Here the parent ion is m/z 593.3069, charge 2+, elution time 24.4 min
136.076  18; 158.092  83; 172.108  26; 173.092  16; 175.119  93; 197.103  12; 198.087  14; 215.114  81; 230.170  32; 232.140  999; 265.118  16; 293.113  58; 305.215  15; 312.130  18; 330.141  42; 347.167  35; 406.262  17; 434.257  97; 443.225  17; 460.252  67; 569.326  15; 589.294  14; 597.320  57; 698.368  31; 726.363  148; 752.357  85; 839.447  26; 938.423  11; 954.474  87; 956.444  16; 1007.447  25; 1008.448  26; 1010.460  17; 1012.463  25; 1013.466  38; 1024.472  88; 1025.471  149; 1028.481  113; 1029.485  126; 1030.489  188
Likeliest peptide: [+304.2071]-EYEIDGR, probability 99%
Modified residues: a TMTpro tag on the N-terminus; Chemical formula: C45[13C]7H81N11[15N]2O18; Backbone bonds with an ion: 6 of 6
Matched peaks: imm. Y 136.076, y1-NH3 158.092, y1 175.119, y2-NH3 215.114, y2 232.140, YE-CO internal 265.118, YE internal 293.113, whole tag 305.215, y3-NH3 330.141, y3 347.167, a1 406.262, b1 434.257, y4-NH3 443.225, y4 460.252, a2 569.326, y5 589.294, b2 597.320, a3 698.368, b3 726.363, y6 752.357, b4 839.447, b5 954.474

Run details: Origin (species): Rattus norvegicus. Conditions of this sample: material: whole brain. The sample was digested using trypsin. Measured on Orbitrap Fusion (HCD).